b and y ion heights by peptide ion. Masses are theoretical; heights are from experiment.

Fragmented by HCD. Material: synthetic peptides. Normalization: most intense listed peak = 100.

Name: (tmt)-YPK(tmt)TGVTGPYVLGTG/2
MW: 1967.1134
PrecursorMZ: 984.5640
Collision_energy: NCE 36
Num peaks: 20
177.087 5 y2
234.108 3 y3
347.193 1 y4
393.234 29 b1
603.368 23 b7++
631.879 53 b8++
680.405 16 b9++
739.924 2 y13++
761.937 100 b10++
811.471 41 b11++
847.544 2 b3
868.013 9 b12++
896.524 5 b13++
948.592 2 b4
1005.613 3 b5
1104.682 6 b6
1205.729 3 b7
1262.751 4 b8
1522.867 2 b10
1575.894 1 y14

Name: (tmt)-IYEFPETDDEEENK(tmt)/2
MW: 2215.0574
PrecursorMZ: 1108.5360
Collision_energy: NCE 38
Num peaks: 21
343.254 88 b1
376.276 31 y1
490.319 34 y2
506.318 46 b2
619.361 18 y3
635.360 100 b3
717.825 1 y10++
748.404 12 y4
782.429 29 b4
877.446 15 y5
879.481 1 b5
992.473 10 y6
1008.524 4 b6
1107.500 4 y7
1109.572 2 b7
1208.548 6 y8
1224.599 3 b8
1337.591 2 y9
1339.625 3 b9
1434.643 13 y10
1581.712 3 y11

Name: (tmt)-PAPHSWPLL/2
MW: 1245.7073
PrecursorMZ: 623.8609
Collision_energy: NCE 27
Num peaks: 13
132.102 2 y1
245.186 7 y2
316.690 3 b4++
342.239 100 y3
360.206 21 b5++
398.260 6 b2
453.245 36 b6++
501.772 14 b7++
528.318 15 y4
558.314 58 b8++
632.372 18 b4
719.404 25 b5
905.483 72 b6

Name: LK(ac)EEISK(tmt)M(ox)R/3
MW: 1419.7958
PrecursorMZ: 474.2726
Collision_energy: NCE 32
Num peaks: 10
175.119 4 y1
284.197 18 b2
383.726 5 y4++
413.239 4 b3
440.268 7 y5++
504.789 18 y6++
542.282 2 b4
569.310 100 y7++
654.363 40 y8++
655.366 9 b5

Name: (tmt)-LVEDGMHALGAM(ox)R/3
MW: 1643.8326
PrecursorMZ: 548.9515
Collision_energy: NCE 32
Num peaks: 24
175.119 12 y1
343.254 9 b1
386.200 61 y7++
393.191 2 y3
442.323 10 b2
450.213 28 y4
451.720 2 y8++
480.231 21 y9++
506.260 88 b7++
537.745 4 y10++
541.779 55 b8++
563.297 44 y5
598.321 12 b9++
602.266 1 y11++
626.831 10 b10++
634.334 52 y6
651.800 2 y12++
662.350 8 b11++
686.392 56 b4
735.868 3 b12++
743.414 54 b5
771.393 11 y7
874.454 100 b6
1011.513 1 b7

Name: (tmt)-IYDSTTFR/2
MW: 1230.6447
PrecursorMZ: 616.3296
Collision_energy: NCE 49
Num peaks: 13
175.119 100 y1
306.161 5 y5++
322.187 19 y2
343.254 60 b1
423.235 9 y3
506.318 28 b2
524.283 5 y4
611.315 50 y5
621.345 79 b3
708.377 24 b4
726.342 5 y6
809.424 6 b5
889.405 6 y7

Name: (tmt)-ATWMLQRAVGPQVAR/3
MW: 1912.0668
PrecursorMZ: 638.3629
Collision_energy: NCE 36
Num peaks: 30
175.119 100 y1
246.156 12 y2
285.672 6 y5++
301.207 27 b1
314.182 6 y6++
345.224 6 y3
402.255 27 b2
473.283 4 y4
477.286 4 y9++
541.315 4 y10++
558.813 19 b7++
570.336 21 y5
588.334 46 b3
594.331 10 b8++
597.857 4 y11++
627.357 58 y6
643.866 15 b9++
663.377 4 y12++
672.376 40 b10++
719.375 50 b4
720.903 4 b11++
726.426 23 y7
756.417 6 y13++
784.932 31 b12++
797.463 31 y8
806.941 8 y14++
832.459 17 b5
834.466 10 b13++
869.985 8 b14++
960.517 4 b6

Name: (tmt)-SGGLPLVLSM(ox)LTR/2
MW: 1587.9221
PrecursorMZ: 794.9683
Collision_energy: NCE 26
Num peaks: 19
175.119 22 y1
276.167 2 y2
317.202 19 b1
374.224 6 b2
389.251 4 y3
431.245 14 b3
544.329 100 b4
623.318 7 y5
736.402 10 y6
754.466 33 b6
835.471 6 y7
853.534 27 b7
966.619 20 b8
1045.607 59 y9
1053.651 5 b9
1200.686 5 b10
1215.713 4 y11
1313.770 4 b11
1414.818 8 b12

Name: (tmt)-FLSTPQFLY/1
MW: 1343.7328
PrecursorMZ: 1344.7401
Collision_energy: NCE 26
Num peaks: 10
377.239 8 b1
490.323 19 b2
577.355 21 b3
667.345 19 y5
678.402 100 b4
768.393 4 y6
903.514 25 b6
968.509 3 y8
1050.582 52 b7
1163.666 69 b8

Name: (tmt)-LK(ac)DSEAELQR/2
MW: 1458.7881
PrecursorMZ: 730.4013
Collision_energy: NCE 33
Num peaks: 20
175.119 100 y1
303.178 11 y2
343.254 55 b1
416.262 59 y3
422.734 2 b5++
458.253 5 b6++
513.360 24 b2
522.774 2 b7++
545.304 4 y4
616.341 29 y5
628.387 74 b3
715.419 10 b4
745.384 3 y6
832.416 43 y7
844.461 20 b5
915.498 10 b6
947.443 6 y8
1044.541 20 b7
1117.548 7 y9
1157.625 5 b8

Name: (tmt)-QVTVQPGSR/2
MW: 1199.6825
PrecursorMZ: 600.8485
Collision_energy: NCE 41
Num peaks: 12
175.119 100 y1
262.151 7 y2
358.229 86 b1
416.225 50 y4
457.297 34 b2
544.284 9 y5
558.345 84 b3
643.352 11 y6
657.413 48 b4
744.400 27 y7
785.472 39 b5
843.468 41 y8

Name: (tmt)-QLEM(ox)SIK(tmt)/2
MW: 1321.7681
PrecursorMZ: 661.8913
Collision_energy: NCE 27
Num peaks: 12
358.229 100 b1
376.276 76 y1
471.313 40 b2
489.360 19 y2
576.392 26 y3
600.355 48 b3
723.427 20 y4
747.391 5 b4
834.423 6 b5
852.470 13 y5
947.507 11 b6
965.554 22 y6

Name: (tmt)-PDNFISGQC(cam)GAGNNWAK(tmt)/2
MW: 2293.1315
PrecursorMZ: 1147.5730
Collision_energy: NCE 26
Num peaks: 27
376.276 59 y1
442.250 100 b2
447.313 27 y2
556.293 20 b3
633.392 18 y3
703.361 28 b4
747.435 17 y4
816.445 71 b5
861.478 10 y5
903.477 34 b6
918.500 33 y6
960.499 21 b7
989.537 11 y7
1046.558 34 y8
1088.557 35 b8
1206.589 37 y9
1248.588 29 b9
1305.609 11 b10
1376.647 37 b11
1391.669 45 y11
1478.701 81 y12
1547.711 19 b13
1591.785 20 y13
1661.754 19 b14
1847.833 15 b15
1852.896 54 y15
1918.870 18 b16